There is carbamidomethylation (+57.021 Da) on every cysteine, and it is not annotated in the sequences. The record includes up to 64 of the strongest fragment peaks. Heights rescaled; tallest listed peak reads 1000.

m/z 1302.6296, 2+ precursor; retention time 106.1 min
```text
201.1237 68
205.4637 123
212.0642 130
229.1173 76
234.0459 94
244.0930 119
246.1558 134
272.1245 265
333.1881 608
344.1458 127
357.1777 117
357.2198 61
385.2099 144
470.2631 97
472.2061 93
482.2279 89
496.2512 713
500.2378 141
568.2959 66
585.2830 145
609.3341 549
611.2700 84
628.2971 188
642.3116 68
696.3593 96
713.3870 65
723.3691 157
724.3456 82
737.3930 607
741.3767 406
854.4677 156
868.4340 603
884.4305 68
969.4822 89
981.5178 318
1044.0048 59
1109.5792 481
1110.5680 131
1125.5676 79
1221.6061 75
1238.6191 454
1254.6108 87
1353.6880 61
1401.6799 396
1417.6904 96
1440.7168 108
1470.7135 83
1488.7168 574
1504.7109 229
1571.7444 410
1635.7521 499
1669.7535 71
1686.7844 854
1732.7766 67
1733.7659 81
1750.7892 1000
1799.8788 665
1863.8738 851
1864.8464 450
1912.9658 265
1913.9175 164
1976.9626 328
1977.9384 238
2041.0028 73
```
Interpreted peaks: 246.1558 y2 +AR, 333.1881 y3 +S, 496.2512 y4 +Y, 609.3341 y5 +L, 737.3930 y6 +Q, 868.4340 y7 +M, 981.5178 y8 +L, 1109.5792 y9 +Q, 1238.6191 y10 +E, 1401.6799 y11 +Y, 1488.7168 y12 +S, 1635.7521 y13 +M[Oxidation], 1750.7892 y14 +D, 1863.8738 y15 +L, 1976.9626 y16 +L, 272.1245 b3 +GVD, 385.2099 b4 +L, 500.2378 b5 +D, 628.2971 b6 +Q, 741.3767 b7 +L, 854.4677 b8 +L, 969.4822 b9 +D, 1221.6061 y10-NH3, 1470.7135 y12-H2O, 1571.7444 y13-CH4SO, 1686.7844 y14-CH4SO, 1732.7766 y14-H2O, 1733.7659 y14-NH3, 2041.0028 y17-CH4SO, 1044.0048 y17-H2O++, 482.2279 b5-H2O, 611.2700 b6-NH3, 723.3691 b7-H2O, 724.3456 b7-NH3, 713.3870 a7, 201.1237 internal DL-CO, 229.1173 internal DL, 244.0930 internal DQ, 344.1458 internal DLD, 357.1777 internal LDQ, 470.2631 internal LDQL, 472.2061 internal DLDQ
Peptide matches:
1. GVDLDQLLDM[Oxidation]SYEQLMQLYSAR | high
Mods: oxidation on M10; Monoisotopic mass: 2603.2247 Da; Mass error: +7.6 ppm; Matched intensity: 78%; Protein match: Small ribosomal subunit protein uS19 (RPS15, P62841); Location: 19-40; Organism: Homo sapiens; Measured neutral mass: 2603.245 Da; Stretches of unproven order: G1-D3, A21-R22

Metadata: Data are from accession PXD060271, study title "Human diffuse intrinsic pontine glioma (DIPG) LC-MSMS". The sample was obtained from Homo sapiens. The digest was prepared with trypsin. Measured on Q Exactive HF (HCD).